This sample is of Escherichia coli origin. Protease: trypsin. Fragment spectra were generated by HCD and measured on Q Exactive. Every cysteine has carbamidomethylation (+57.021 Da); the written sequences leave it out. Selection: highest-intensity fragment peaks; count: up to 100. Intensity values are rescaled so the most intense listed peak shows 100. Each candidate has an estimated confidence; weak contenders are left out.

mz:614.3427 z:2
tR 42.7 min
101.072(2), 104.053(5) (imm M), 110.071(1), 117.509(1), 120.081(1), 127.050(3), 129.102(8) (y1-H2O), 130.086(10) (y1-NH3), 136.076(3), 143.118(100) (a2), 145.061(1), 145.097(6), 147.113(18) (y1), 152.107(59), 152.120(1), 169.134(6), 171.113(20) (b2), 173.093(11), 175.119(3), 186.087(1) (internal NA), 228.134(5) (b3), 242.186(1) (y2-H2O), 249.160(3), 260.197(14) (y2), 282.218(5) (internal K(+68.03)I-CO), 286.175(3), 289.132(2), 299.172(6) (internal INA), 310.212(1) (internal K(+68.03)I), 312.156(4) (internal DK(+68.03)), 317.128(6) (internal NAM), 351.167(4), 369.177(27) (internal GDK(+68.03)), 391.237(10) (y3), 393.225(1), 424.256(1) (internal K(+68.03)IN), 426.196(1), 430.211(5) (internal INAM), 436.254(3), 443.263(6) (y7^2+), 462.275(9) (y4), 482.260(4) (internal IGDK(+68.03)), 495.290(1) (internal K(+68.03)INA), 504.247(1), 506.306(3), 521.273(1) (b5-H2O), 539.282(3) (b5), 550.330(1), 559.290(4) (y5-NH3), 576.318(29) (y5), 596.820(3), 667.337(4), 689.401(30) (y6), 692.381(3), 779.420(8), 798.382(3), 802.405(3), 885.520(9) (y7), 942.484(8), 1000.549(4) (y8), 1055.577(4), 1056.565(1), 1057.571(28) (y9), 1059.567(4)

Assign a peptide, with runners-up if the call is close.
{"GIGDK(+68.03)INAMLK": "very high, 99%"}
Looks chimeric with: TALYSWLFAR/2 at m/z 614.33, with 173.093 (b2), 175.119 (y1), 286.175 (b3), 393.225 (y3), 506.306 (y4), 779.420 (y6), 942.484 (y7)